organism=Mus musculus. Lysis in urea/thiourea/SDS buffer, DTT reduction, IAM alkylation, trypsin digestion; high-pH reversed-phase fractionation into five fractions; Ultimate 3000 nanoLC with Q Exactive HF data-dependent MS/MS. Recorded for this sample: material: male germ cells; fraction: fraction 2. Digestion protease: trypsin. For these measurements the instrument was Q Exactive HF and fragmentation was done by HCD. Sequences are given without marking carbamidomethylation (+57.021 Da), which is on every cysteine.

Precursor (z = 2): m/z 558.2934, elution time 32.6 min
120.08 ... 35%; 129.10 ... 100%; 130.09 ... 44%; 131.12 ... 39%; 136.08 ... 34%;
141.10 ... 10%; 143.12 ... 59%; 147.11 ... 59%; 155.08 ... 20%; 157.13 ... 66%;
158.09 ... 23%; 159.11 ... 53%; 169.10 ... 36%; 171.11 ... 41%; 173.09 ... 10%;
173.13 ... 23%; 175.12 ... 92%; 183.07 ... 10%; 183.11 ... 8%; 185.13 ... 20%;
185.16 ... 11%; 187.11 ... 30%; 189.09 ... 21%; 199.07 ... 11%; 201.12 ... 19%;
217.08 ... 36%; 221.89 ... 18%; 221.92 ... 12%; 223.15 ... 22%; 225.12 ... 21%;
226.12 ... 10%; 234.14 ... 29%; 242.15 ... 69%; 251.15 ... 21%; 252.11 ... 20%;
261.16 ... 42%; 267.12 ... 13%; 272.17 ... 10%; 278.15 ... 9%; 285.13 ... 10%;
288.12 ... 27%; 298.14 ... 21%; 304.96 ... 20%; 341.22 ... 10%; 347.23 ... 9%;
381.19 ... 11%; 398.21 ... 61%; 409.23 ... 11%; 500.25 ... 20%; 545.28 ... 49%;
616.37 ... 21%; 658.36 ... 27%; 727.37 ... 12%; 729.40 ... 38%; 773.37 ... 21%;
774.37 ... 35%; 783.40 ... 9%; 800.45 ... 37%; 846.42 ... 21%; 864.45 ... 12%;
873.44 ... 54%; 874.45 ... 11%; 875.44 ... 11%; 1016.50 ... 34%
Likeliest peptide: VSEAALFHNK (very strong)
PTMs: none; Chemical formula: C50H78N14O15; Monoisotopic mass: 1114.5771 Da; Precursor mass error: -4.4 ppm; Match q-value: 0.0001; Source protein: DNA topoisomerase 2-binding protein 1 (Topbp1, Q6ZQF0); Organism: Mus musculus; Order not fixed by the main ion series: none
Annotated peaks:
120.08: imm. F
129.10: y1-H2O
130.09: y1-NH3
147.11: y1
159.11: a2
169.10: b2-H2O
187.11: b2
261.16: y2
288.12: internal SEA
298.14: b3-H2O
381.19: y3-NH3
398.21: y3
500.25: y9-NH3++
545.28: y4
658.36: y5
729.40: y6
800.45: y7
1016.50: y9